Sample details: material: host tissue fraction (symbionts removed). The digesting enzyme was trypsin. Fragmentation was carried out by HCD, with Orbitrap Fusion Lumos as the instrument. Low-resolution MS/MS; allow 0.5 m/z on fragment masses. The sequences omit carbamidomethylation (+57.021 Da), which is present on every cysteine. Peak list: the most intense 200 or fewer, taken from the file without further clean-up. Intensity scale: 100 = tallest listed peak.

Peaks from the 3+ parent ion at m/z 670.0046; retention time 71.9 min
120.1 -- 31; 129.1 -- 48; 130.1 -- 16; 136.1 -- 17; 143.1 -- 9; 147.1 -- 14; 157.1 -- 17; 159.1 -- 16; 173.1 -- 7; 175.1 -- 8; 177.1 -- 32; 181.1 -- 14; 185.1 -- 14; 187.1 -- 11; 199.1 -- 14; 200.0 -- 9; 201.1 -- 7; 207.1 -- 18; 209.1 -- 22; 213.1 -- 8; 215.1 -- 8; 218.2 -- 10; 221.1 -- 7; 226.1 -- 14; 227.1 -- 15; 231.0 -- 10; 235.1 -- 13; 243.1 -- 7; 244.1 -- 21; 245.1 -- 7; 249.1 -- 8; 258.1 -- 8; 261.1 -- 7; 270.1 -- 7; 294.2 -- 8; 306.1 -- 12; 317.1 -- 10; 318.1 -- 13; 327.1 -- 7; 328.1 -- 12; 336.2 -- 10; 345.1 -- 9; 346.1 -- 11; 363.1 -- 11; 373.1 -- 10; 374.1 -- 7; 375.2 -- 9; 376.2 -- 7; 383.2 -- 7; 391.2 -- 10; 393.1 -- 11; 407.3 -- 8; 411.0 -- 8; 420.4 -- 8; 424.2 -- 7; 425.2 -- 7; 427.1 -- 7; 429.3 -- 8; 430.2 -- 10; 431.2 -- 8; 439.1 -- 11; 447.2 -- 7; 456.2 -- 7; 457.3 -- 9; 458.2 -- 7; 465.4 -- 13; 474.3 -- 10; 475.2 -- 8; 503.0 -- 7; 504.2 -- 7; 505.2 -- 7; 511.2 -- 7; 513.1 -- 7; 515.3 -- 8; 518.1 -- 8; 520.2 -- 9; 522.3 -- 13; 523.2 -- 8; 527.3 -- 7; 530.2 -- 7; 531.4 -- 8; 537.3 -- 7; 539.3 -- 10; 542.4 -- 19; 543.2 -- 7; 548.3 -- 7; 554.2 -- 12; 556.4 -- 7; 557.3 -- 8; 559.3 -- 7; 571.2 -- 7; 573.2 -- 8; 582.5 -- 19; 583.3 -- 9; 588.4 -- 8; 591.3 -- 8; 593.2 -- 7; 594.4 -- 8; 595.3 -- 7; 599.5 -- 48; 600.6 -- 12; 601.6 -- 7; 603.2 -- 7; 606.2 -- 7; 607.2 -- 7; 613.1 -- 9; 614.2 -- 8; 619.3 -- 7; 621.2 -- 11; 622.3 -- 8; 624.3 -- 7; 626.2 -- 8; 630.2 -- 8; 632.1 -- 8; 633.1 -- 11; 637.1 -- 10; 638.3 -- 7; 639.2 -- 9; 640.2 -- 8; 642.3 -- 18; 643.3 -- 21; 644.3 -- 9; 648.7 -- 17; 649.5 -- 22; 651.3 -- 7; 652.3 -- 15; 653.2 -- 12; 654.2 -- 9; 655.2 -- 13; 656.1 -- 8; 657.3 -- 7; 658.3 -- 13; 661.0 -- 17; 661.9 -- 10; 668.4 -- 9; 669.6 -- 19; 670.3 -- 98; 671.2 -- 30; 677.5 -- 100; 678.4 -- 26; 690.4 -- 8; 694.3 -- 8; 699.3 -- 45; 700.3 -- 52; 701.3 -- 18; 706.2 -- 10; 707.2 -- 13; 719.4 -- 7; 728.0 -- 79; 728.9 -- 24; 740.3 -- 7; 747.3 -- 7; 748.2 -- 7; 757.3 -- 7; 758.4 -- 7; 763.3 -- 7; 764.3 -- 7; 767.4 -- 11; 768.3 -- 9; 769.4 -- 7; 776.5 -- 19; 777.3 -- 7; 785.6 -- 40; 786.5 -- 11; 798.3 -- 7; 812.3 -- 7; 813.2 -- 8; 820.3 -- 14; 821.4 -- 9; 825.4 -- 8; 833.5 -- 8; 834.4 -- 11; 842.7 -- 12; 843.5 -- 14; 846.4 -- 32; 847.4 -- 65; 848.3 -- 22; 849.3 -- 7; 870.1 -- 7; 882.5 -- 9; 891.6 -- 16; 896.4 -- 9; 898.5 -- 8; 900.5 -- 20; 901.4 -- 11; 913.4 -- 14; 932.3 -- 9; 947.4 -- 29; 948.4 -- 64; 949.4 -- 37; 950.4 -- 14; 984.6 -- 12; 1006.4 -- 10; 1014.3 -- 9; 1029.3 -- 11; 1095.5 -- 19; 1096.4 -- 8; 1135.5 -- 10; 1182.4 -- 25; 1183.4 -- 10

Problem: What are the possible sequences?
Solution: (-17.03)-QPDDDTGVNGIVLLCRPR
Probability correct: 0.99

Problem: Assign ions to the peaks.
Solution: 175.1 is y1 | 181.1 is a2 | 209.1 is b2 | 306.1 is b3-H2O | 439.1 is b4 | 542.4 is y9++ | 554.2 is b5 | 588.4 is y4 | 599.5 is y10++ | 655.2 is b6 | 677.5 is y12++ | 728.0 is y13++ | 785.6 is y14++ | 900.5 is y16++ | 913.4 is y7 | 1095.5 is b11 | 1096.4 is b11 iso1

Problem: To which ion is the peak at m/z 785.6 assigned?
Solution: The m/z 785.6 peak is y14++, meaning the last 14 residues (DTGVNGIVLLCRPR), charge 2+.

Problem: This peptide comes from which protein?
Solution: Vitelline membrane outer layer protein 1 homolog (A0A913WQK0), residues 65 to 82.